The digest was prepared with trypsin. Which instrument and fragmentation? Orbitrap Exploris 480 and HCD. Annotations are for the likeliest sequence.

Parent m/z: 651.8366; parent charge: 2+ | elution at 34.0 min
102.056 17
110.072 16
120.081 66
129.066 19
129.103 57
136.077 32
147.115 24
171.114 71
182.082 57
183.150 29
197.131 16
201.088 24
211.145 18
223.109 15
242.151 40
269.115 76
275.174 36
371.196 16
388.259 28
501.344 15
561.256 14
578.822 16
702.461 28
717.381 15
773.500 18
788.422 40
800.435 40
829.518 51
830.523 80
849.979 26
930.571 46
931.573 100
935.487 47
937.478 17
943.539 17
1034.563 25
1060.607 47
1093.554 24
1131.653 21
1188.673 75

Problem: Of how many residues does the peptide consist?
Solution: Length: 11 residues.

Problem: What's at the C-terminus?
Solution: Tyrosine [Y].

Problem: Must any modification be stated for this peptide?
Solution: No modifications to list.

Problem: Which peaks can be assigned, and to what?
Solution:
| m/z | ion |
|---|---|
| 120.08 | immonium F |
| 136.08 | immonium Y |
| 182.08 | y1 |
| 211.15 | b2-NH3 |
| 269.12 | y2 |
| 561.26 | internal PMNAF |
| 717.38 | b6 |
| 788.42 | b7 |
| 935.49 | b8 |
| 1034.56 | b9 |

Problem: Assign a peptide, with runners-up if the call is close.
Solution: {"KVFPMNAFVSY": "very strong"}

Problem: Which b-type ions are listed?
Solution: b6, b7, b8 and b9.

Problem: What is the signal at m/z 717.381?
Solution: For m/z 717.381, the assignment is b6: the first 6 residues (KVFPMN), charge 1+.

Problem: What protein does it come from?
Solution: Uncharacterized protein (C3Y92_17685, A0A4P6HQB5, Solidesulfovibrio carbinolicus), residues 6 to 16.

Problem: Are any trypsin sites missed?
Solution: Yes; the enzyme missed 1, after K1.